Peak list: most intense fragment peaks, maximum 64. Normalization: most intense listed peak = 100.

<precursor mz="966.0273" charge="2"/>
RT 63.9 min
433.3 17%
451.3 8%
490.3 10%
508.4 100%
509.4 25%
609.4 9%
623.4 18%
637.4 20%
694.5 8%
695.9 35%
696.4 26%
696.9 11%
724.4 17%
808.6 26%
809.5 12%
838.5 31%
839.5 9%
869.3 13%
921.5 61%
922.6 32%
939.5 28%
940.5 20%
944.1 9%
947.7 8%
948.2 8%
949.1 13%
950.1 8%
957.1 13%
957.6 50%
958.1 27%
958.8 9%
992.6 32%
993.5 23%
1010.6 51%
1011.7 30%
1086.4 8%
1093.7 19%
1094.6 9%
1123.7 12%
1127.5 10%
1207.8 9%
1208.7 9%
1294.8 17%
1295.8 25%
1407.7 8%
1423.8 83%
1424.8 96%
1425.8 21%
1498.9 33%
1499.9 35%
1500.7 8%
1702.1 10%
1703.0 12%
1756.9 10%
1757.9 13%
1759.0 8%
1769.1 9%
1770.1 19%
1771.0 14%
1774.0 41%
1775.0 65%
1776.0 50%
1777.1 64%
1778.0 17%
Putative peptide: [TMTpro]-QGFGNIATNTDGK[TMTpro], probability 99%
Modified residues: a TMTpro tag on the N-terminus and a TMTpro tag on K13; Chemical formula: C71[13C]14H137N19[15N]4O27; Share of listed intensity explained: 59%; Bonds covered: 12 of 12; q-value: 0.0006; Residues whose order the peaks leave open: none
Peak annotations: 451.3: y1 | 508.4: y2 | 623.4: y3 | 724.4: y4 | 838.5: y5 | 939.5: y6 | 1010.6: y7 | 1123.7: y8 | 1294.8: y10 | 1498.9: y12 | 433.3: b1 | 490.3: b2 | 637.4: b3 | 694.5: b4 | 808.6: b5 | 921.5: b6 | 992.6: b7 | 1093.7: b8 | 1207.8: b9 | 1423.8: b11 | 1424.8: y11-NH3 | 609.4: a3 | 957.1: prec-H2O++ | 509.4: y2 M+1 | 809.5: b5 M+1 | 839.5: y5 M+1 | 922.6: b6 M+1 | 940.5: y6 M+1 | 1011.7: y7 M+1 | 1094.6: b8 M+1 | 1425.8: y11-NH3 M+1 | 1499.9: y12 M+1

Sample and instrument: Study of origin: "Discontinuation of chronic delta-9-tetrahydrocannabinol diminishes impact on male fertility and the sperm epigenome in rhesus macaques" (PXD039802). The sample analysed here came from Macaca mulatta. Sample conditions: run type: fraction series; material: seminal fluid; mixed conditions: pre-THC, moderate THC, heavy THC and post-discontinuation samples plus pooled reference. Digestion: trypsin. Acquisition instrument: Orbitrap Fusion. Fragment tolerance: 0.5 m/z.